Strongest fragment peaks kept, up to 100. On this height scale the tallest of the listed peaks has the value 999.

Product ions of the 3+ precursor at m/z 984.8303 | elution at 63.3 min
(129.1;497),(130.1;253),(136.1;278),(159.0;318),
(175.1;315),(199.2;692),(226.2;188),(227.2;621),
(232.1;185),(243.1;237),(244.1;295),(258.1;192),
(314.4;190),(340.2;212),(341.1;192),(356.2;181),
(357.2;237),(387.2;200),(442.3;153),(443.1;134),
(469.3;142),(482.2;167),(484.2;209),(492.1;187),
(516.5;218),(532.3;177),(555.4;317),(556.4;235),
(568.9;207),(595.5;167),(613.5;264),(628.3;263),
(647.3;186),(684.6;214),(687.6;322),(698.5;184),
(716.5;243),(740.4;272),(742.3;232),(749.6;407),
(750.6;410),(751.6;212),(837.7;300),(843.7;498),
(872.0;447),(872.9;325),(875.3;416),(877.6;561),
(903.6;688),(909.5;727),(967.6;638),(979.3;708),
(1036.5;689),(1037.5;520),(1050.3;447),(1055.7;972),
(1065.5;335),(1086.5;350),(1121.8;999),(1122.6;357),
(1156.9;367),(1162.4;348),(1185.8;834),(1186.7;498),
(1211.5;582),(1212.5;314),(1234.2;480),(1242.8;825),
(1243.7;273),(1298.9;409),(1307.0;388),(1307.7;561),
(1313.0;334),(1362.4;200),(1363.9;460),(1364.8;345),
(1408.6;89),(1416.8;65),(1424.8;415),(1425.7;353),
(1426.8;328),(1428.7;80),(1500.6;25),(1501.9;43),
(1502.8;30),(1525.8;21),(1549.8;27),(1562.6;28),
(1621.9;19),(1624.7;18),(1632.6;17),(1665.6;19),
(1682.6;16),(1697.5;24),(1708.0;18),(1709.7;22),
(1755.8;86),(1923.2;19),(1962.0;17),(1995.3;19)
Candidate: LLLENGAGINTH[Oxidation]SNEFKESALTLACYK
Match confidence: uncertain
Peak assignments: 129.1 = y1-H2O; 136.1 = imm Y; 199.2 = a2; 227.2 = b2; 243.1 = y4++; 340.2 = b3; 356.2 = b7++; 469.3 = b4; 484.2 = y4; 568.9 = y15+++; 687.6 = y12++; 698.5 = y6; 740.4 = a8; 872.0 = y24+++; 909.5 = y25+++; 1036.5 = y18++ or b19++; 1121.8 = y20++; 1156.9 = y21++; 1185.8 = y22++; 1242.8 = y23++; 1307.0 = y24++; 1363.9 = y25++; 1562.6 = b15-NH3; 1709.7 = b16-NH3

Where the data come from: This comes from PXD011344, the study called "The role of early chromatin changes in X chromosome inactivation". The sample was sourced from Mus musculus. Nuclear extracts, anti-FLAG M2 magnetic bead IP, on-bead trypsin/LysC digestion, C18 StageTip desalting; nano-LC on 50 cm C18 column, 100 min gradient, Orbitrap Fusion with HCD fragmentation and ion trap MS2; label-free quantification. Experimental condition: strain: TX1072 female embryonic stem cell line or derived clone; material: embryonic stem cell nuclear extract; extract: anti-FLAG immunoprecipitation, on-bead digest. Digestion of the proteins employed trypsin. Acquired on Orbitrap Fusion with HCD. The fragment scans are low resolution (about ±0.5 m/z).